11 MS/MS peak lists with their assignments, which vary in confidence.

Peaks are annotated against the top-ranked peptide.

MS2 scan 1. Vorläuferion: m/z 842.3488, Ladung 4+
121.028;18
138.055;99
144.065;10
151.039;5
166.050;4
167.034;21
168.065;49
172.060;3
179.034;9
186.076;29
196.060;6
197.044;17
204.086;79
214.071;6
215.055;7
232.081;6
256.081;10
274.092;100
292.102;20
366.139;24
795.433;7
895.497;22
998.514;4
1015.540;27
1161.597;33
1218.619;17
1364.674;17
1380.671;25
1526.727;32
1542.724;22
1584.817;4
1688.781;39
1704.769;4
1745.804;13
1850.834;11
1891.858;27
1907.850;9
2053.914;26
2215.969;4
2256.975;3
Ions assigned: nothing assigned
Peptide candidates: no peptide assigned

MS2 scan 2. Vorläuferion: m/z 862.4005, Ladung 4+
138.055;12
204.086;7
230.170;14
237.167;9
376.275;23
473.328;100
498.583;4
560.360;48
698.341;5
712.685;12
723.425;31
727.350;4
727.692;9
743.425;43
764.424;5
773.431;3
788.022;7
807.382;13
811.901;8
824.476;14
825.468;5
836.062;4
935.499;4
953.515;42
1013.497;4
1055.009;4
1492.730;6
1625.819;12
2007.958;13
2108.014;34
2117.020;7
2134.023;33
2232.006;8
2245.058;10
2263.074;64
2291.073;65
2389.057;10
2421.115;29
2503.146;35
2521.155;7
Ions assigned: nothing assigned
Peptide candidates: no peptide assigned

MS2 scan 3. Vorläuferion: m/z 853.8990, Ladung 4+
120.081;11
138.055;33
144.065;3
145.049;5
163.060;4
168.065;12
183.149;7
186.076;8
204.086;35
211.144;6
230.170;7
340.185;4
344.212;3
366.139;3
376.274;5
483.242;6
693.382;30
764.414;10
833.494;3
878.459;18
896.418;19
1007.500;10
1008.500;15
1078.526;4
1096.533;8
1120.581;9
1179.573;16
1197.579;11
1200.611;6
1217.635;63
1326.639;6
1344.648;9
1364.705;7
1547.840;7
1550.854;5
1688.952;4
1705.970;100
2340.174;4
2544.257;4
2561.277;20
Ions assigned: nothing assigned
Peptide candidates: no confident match

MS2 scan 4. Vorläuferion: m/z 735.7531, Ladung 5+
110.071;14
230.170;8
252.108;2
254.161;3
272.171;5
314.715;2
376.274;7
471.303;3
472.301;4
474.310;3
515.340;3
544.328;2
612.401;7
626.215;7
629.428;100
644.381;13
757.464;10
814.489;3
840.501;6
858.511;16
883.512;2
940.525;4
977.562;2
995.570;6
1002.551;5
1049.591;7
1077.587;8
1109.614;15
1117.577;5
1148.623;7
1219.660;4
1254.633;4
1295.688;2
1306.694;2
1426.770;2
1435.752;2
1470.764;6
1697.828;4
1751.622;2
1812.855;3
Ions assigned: 376.274 -> y1, 515.340 -> b3, 757.464 -> b5, 544.328 -> y3-NH3, 1812.855 -> y14-H2O, 110.071 -> imm. H, 230.170 -> whole tag
Peptide candidates:
- [TMT6plex]-TALLESDEHTC[Carbamidomethyl]PTC[Carbamidomethyl]HQNDVS[Phospho]PDALIANK[TMT6plex], 40%
- [TMT6plex]-TALLES[Phospho]DEHTC[Carbamidomethyl]PTC[Carbamidomethyl]HQNDVSPDALIANK[TMT6plex], 5%
- [TMT6plex]-TALLESDEHT[Phospho]C[Carbamidomethyl]PTC[Carbamidomethyl]HQNDVSPDALIANK[TMT6plex], 5%

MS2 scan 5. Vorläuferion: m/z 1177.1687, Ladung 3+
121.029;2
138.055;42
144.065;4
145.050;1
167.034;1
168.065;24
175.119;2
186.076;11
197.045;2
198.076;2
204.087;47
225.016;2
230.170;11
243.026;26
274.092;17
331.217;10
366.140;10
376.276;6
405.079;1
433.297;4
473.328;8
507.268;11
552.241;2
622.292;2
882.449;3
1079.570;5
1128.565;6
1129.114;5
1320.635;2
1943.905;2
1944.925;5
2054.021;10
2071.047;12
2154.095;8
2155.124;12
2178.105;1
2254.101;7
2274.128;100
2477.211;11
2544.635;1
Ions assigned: nothing assigned
Peptide candidates: none found

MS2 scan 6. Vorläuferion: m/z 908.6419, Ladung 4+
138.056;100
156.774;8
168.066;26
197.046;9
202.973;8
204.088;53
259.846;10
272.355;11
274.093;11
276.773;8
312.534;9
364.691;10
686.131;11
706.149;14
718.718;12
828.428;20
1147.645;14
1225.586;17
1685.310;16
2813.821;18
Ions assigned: 1225.586 -> y15^2
Peptide candidates:
- [Acetyl]-M[Oxidation]DPNC[Carbamidomethyl]SC[Carbamidomethyl]TTGGSC[Carbamidomethyl]AC[Carbamidomethyl]AGSC[Carbamidomethyl]K[TMT6plex]C[Carbamidomethyl]K[TMT6plex]EC[Carbamidomethyl]K[TMT6plex], 60%

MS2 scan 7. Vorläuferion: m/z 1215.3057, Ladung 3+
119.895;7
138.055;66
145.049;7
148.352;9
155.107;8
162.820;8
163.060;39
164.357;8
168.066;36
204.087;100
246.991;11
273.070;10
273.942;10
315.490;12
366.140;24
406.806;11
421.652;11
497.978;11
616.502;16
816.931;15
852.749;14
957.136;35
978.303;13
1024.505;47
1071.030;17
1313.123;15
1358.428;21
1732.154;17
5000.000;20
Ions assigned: nothing assigned
Peptide candidates:
- [TMT6plex]-FVFSY[Phospho]FLATDMISIFEPPVRNSGIIGGK[TMT6plex], 30%
- [TMT6plex]-FVFS[Phospho]YFLATDMISIFEPPVRNSGIIGGK[TMT6plex], 15%
- [TMT6plex]-FVFSYFLATDMISIFEPPVRNS[Phospho]GIIGGK[TMT6plex], 5%
- [TMT6plex]-STVQFHILGMK[TMT6plex]C[Carbamidomethyl]K[TMT6plex]IC[Carbamidomethyl]ESYNTAQAGGR, 5%

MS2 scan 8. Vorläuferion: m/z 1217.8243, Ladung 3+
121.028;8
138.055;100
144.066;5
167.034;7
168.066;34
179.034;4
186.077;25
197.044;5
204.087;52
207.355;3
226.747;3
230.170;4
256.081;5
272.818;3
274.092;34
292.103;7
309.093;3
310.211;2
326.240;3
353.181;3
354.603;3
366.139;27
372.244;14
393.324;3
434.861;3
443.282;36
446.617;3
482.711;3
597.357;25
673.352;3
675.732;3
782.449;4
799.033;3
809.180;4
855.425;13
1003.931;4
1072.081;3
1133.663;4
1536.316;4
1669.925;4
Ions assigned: nothing assigned
Peptide candidates: none found

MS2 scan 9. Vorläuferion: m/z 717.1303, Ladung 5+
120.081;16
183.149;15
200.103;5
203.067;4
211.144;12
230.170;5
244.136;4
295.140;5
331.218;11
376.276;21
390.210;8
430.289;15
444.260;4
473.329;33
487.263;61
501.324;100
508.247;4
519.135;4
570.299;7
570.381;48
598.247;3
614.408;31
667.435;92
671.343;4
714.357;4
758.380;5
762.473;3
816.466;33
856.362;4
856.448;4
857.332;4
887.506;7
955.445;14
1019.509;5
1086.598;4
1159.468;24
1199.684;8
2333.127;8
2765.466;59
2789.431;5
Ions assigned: 390.210 -> y4, 487.263 -> y5, 244.136 -> y5^2, 856.362 -> y8, 331.218 -> b1, 430.289 -> b2, 501.324 -> b3, 614.408 -> b4, 816.466 -> b6, 887.506 -> b7, 1086.598 -> b9, 1199.684 -> b10, 856.448 -> b14^2, 570.299 -> y6-H3PO4, 671.343 -> y7-H3PO4, 758.380 -> y8-H3PO4, 473.329 -> a3, 183.149 -> int(LP-CO), 200.103 -> int(AQ), 203.067 -> int(SD), 211.144 -> int(LP), 120.081 -> imm. F, 230.170 -> whole tag
Peptide candidates:
- [TMT6plex]-TVAISDAAQLPHDYC[Carbamidomethyl]TT[Phospho]PGGTLFSTT[Phospho]PGGTR, 55%
- [TMT6plex]-TVAISDAAQLPHDYC[Carbamidomethyl]TTPGGT[Phospho]LFSTT[Phospho]PGGTR, 15%
- [TMT6plex]-TVAISDAAQLPHDYC[Carbamidomethyl]T[Phospho]TPGGTLFSTT[Phospho]PGGTR, 10%
Organism: Homo sapiens

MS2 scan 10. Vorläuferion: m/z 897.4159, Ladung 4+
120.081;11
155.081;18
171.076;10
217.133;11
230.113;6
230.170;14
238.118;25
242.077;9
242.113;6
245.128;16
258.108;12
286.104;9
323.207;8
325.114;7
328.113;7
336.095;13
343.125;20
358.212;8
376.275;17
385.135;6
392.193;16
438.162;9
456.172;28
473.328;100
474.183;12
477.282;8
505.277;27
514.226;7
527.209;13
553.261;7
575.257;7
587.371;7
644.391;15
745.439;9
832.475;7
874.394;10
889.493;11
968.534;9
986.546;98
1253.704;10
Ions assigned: 376.275 -> y1, 473.328 -> y2, 587.371 -> y3, 644.391 -> y4, 745.439 -> y5, 832.475 -> y6, 889.493 -> y7, 986.546 -> y8, 1253.704 -> y11, 171.076 -> b2, 258.108 -> b3, 474.183 -> b5, 968.534 -> y8-H2O, 456.172 -> b5-H2O, 527.209 -> b6-H2O, 230.113 -> a3, 155.081 -> int(GP), 217.133 -> int(PF-CO), 242.113 -> int(PGS), 245.128 -> int(PF), 328.113 -> int(DDP), 358.212 -> int(PFL), 385.135 -> int(PDDG), 514.226 -> int(PGSTGN), 120.081 -> imm. F, 230.170 -> whole tag
Peptide candidates:
- [Acetyl]-AGSDTAPFLS[Phospho]QADDPDDGPVPGTPGLPGSTGNPK[TMT6plex], 45%
- [Acetyl]-AGSDTAPFLSQADDPDDGPVPGT[Phospho]PGLPGSTGNPK[TMT6plex], 35%
- [Acetyl]-AGSDT[Phospho]APFLSQADDPDDGPVPGTPGLPGSTGNPK[TMT6plex], 10%
Organism: Homo sapiens

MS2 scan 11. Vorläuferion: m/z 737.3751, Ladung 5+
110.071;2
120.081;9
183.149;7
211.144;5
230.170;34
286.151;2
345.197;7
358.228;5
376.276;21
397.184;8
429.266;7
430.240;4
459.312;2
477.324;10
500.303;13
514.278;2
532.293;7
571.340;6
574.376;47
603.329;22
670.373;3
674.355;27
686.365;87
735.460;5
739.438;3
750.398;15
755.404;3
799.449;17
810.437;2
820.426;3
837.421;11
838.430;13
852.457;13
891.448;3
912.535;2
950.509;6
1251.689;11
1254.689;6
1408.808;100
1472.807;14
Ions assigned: 376.276 -> y1, 477.324 -> y2, 574.376 -> y3, 358.228 -> b2, 429.266 -> b3, 500.303 -> b4, 571.340 -> b5, 686.365 -> b6, 799.449 -> b7, 912.535 -> b8, 459.312 -> y2-H2O, 397.184 -> int(PGGGQ), 110.071 -> imm. H, 230.170 -> whole tag
Peptide candidates:
- [TMT6plex]-GAAAADLLSSS[Phospho]PESQHGGTQSPGGGQPLLQPTK[TMT6plex], 30%
- [TMT6plex]-GAAAADLLSSSPESQHGGTQS[Phospho]PGGGQPLLQPTK[TMT6plex], 30%
- [TMT6plex]-GAAAADLLS[Phospho]SSPESQHGGTQSPGGGQPLLQPTK[TMT6plex], 10%
- [TMT6plex]-GAAAADLLSS[Phospho]SPESQHGGTQSPGGGQPLLQPTK[TMT6plex], 10%

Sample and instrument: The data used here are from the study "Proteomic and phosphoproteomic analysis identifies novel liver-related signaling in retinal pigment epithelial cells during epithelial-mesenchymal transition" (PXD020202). Derived from Homo sapiens. Protein cleavage by trypsin. For these measurements the instrument was Q Exactive. Fragments with a clear isotope pattern were recalculated as singly charged ions.